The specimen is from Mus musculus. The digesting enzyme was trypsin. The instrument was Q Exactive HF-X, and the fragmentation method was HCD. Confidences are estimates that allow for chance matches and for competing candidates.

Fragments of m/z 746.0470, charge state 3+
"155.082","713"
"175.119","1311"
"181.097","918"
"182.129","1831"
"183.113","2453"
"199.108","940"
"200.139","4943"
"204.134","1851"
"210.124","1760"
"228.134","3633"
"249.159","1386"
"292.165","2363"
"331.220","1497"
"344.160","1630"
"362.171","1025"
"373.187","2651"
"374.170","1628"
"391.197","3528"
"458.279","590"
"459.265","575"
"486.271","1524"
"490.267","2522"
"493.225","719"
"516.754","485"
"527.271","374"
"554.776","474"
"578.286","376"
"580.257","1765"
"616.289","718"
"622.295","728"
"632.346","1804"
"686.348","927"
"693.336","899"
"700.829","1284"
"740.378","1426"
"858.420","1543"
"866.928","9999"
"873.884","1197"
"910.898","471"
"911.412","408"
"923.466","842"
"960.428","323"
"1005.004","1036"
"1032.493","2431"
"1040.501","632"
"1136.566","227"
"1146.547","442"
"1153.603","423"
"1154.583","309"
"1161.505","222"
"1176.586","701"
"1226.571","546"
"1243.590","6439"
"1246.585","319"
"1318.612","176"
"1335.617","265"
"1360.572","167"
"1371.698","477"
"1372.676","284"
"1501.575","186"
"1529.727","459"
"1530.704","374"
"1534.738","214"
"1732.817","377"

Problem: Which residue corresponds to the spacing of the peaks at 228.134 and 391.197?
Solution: The separation is 163.063, consistent with tyrosine (Y) at residue mass 163.063.

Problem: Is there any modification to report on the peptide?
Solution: Yes, the peptide has deamidation on N18.

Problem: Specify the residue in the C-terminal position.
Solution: It is lysine (K).

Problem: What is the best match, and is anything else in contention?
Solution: QVYIPTYKPNPNQISSSN(deam)GK, 95%

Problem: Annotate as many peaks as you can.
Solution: 181.097 (int. PT-H2O); 199.108 (int. PT); 200.139 (a2); 204.134 (y2); 210.124 (b2-H2O); 228.134 (b2); 292.165 (int. YK); 344.160 (int. PTY-H2O); 362.171 (int. PTY); 373.187 (b3-H2O); 374.170 (b3-NH3); 391.197 (b3); 486.271 (b4-H2O); 490.267 (int. PTYK); 493.225 (y5); 516.754 (y10(2+)); 580.257 (y6); 622.295 (y12(2+)); 686.348 (y13(2+)); 693.336 (y7); 740.378 (parent-NH3(3+)); 858.420 (y16-NH3(2+)); 866.928 (y16(2+)); 923.466 (y17(2+)); 1005.004 (y18(2+)); 1032.493 (y10); 1146.547 (y11); 1226.571 (y12-NH3); 1243.590 (y12); 1371.698 (y13); 1534.738 (y14)

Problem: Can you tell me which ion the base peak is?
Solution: m/z 866.928 is due to y16(2+), that is, the last 16 residues (PTYKPNPNQISSSNGK), charge 2+.

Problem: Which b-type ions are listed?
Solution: b2 and b3.

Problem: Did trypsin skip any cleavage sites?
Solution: No missed cleavages.

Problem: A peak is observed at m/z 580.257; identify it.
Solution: For m/z 580.257, the assignment is y6: the last 6 residues (SSSNGK), charge 1+.